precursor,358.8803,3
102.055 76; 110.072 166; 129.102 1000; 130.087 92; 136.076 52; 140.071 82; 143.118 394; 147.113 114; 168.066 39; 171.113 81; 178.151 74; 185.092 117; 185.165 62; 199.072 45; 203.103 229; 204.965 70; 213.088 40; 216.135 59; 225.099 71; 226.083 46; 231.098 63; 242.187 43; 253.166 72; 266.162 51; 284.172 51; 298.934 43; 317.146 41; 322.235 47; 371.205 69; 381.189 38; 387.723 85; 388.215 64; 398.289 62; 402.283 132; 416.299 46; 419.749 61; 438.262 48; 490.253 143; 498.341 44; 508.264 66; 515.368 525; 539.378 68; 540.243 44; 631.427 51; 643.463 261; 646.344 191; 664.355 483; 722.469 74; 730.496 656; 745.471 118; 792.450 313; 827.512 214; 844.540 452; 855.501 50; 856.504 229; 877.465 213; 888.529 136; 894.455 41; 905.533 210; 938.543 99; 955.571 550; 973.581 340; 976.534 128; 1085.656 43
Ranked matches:
#1 TENSKLRKV | very high
Explained intensity: 39%
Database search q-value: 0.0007
Residues whose order the peaks leave open: R7-V9
Assignments: immonium E (102.055); a2 (203.103); b2-H2O (213.088); b2 (231.098); a3 (317.146); y5++ (322.235); internal-KLR (398.289); y3 (402.283); y4-NH3 (498.341); y4 (515.368); y5 (643.463); y6 (730.496); y7-NH3 (827.512); y7 (844.540); y8-H2O (955.571); y8 (973.581)

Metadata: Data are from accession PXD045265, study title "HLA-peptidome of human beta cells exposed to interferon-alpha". Organism of origin: Homo sapiens. Sample conditions: strain: ECN90 beta-cell line; material: pancreatic beta cells; treatment: interferon-alpha; fraction: odd HPLC fractions pool. The peptides under study were measured in the absence of a protease digestion step. The instrument used was Q Exactive HF.